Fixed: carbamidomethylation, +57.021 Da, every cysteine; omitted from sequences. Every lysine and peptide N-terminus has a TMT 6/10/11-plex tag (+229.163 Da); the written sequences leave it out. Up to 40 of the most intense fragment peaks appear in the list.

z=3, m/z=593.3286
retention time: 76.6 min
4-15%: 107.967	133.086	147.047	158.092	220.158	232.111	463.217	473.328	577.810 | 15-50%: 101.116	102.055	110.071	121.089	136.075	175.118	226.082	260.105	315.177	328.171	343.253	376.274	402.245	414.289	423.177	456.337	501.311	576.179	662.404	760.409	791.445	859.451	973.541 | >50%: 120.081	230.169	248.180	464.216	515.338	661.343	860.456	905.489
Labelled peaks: 175.118 [y1 +R]; 402.245 [y3 +LN]; 501.311 [y4 +V]; 661.343 [y5 +C]; 760.409 [y6 +V]; 343.253 [b1 +I]; 414.289 [b2 +A]; 515.338 [b3 +T]; 662.404 [b4 +F]; 791.445 [b5 +E]; 905.489 [b6 +N]; 158.092 [y1-NH3]; 232.111 [VC-CO internal]; 260.105 [VC internal]; 102.055 [immonium E]; 120.081 [immonium F]; 230.169 [intact tag]
Top candidate: IATFENIVCVLNR
Est. probability: 99%
Elemental formula: C76[13C]4H133N20[15N]O22S | Calculated mass: 1776.9759 Da | Mass error: -6.7 ppm | Matched intensity: 52% | Backbone bonds with an ion: 11 of 12 | From protein: TNF receptor-associated factor 2 (Traf2, P39429) | Neutral mass: 1776.964 Da

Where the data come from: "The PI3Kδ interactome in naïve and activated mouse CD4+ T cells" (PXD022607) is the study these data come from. organism=Mus musculus. Experimental condition: material: CD4+ T cell blasts; extract: streptavidin affinity purification; mixed: p110δ-AviTag vs control pull-down, unstimulated vs TCR-stimulated. Cleaved with trypsin. Instrument: Q Exactive Plus (fragmentation by HCD).